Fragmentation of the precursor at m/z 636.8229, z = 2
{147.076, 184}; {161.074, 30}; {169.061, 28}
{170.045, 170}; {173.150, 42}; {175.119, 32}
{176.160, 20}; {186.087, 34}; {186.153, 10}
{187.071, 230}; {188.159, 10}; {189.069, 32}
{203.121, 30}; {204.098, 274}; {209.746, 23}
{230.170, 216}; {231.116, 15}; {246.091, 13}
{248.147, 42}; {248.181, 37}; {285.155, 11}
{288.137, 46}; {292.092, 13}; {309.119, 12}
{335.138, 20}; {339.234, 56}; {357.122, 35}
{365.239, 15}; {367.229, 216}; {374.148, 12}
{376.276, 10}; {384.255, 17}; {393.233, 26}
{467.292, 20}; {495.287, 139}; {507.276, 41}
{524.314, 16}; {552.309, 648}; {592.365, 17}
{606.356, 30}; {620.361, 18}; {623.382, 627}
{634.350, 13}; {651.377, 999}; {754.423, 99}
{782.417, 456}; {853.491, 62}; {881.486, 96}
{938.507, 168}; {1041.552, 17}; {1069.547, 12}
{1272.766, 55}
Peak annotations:
  147.076 y1
  204.098 y2
  335.138 y3
  367.229 b1
  495.287 b2
  552.309 b3
  651.377 b4
  782.417 b5
  881.486 b6
  938.507 b7
  1069.547 b8
  186.087 y2-H2O
  187.071 y2-NH3
  374.148 y4-H2O
  634.350 b4-NH3
  339.234 a1
  467.292 a2
  524.314 a3
  623.382 a4
  754.423 a5
  853.491 a6
  1041.552 a8
  161.074 internal GM-CO
  189.069 internal GM
  203.121 internal VM-CO
  231.116 internal VM
  246.091 internal GMG
  285.155 internal QGV
  288.137 internal GVM
  230.170 whole tag
ID: (+229.16)-HQGVMVGMGQ
Match confidence: 99%
Modified residues: a TMT 6/10/11-plex tag on the N-terminus | Calculated mass: 1271.6318 Da | Precursor mass error: -0.4 ppm | Stretches of unproven order: none

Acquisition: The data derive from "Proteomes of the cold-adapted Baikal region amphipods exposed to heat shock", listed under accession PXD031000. Sample conditions: organism: Eulimnogammarus cyaneus; material: whole body; mixed conditions: heat shock (24.6 °C, 24 h), control 6 °C before and after exposition, pooled reference. The protein sample was treated with trypsin for digestion. Spectra from Q Exactive. Note that fragments of known charge are reported as if singly charged.